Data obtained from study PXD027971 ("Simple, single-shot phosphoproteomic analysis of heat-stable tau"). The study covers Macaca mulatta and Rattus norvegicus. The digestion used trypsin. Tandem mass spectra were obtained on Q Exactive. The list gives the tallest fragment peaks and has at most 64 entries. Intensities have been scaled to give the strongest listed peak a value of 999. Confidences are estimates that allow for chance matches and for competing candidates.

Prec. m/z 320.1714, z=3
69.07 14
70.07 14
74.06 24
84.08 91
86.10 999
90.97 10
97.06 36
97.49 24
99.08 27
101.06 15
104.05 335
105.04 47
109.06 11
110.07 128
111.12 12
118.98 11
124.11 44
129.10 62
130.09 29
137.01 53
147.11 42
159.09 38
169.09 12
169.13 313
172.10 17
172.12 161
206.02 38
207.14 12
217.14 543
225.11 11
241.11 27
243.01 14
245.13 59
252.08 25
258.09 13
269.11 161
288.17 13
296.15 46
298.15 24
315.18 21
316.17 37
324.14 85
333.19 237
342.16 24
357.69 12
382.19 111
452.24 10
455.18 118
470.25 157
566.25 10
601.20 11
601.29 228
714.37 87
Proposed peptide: LMIMHWK [99%]
Chemical formula: C45H71N11O8S2
Theoretical neutral mass: 957.4929 Da
Precursor mass error: -0.5 ppm
Bonds covered: 5 of 6
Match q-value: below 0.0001
Order not shown by the fragments: L1-M2
What each peak is:
74.06 → y1++
84.08 → immonium K-NH3
86.10 → immonium L/I
104.05 → immonium M
110.07 → immonium H
129.10 → y1-H2O+
130.09 → y1-NH3+
147.11 → y1+
159.09 → immonium W
217.14 → a2+
241.11 → internal MH-CO
245.13 → b2+
269.11 → internal MH
296.15 → internal HW-CO
315.18 → y2-H2O+
316.17 → y2-NH3+
324.14 → internal HW
333.19 → y2+
357.69 → y5++
382.19 → internal IMH
452.24 → y3-H2O+
455.18 → internal MHW
470.25 → y3+
601.29 → y4+
714.37 → y5+